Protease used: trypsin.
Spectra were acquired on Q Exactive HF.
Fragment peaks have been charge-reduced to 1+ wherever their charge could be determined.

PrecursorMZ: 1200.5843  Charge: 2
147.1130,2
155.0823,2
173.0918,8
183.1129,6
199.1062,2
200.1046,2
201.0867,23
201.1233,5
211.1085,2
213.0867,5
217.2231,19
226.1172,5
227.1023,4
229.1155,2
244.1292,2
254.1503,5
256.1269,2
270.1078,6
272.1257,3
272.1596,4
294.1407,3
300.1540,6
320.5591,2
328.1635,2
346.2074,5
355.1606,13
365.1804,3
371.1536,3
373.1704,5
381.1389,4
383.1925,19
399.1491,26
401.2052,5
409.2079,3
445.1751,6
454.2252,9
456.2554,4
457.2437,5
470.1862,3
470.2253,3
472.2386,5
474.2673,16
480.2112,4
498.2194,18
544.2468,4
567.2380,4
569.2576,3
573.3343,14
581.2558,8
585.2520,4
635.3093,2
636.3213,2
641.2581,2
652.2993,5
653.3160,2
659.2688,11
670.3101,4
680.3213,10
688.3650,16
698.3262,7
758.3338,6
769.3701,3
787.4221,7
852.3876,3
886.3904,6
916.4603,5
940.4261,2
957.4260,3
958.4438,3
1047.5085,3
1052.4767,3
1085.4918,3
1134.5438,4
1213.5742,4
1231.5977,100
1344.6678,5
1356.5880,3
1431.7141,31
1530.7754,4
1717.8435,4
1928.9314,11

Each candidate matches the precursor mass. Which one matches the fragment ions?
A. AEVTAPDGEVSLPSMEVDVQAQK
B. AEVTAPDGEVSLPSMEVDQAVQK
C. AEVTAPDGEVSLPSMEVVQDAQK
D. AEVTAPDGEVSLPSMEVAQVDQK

Best fit: A

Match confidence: 0.99
Assignments: y1 (147.1130), y3 (346.2074), y4 (474.2673), y5 (573.3343), y6 (688.3650), y7 (787.4221), y8 (916.4603), y9 (1047.5085), y10 (1134.5438), y11 (1231.5977), y12 (1344.6678), y13 (1431.7141), y14 (1530.7754), y18 (1928.9314), b2 (201.0867), b3 (300.1540), b4 (401.2052), b5 (472.2386), y4-18 (456.2554), y4-17 (457.2437), y11-18 (1213.5742), b4-18 (383.1925), b5-18 (454.2252), b9-18 (852.3876), a2 (173.0918), a3 (272.1596), internal-VT-18 (183.1129), internal-QA (200.1046), internal-VT (201.1233), internal-EV-18 (211.1085), internal-PD (213.0867), internal-EV (229.1155), internal-PDG (270.1078), internal-QAQ (328.1635), internal-GEVS (373.1704), internal-PDGE (399.1491), internal-PSME (445.1751), internal-PDGEV (498.2194), internal-PDGEVS (585.2520), internal-PSMEVD (659.2688)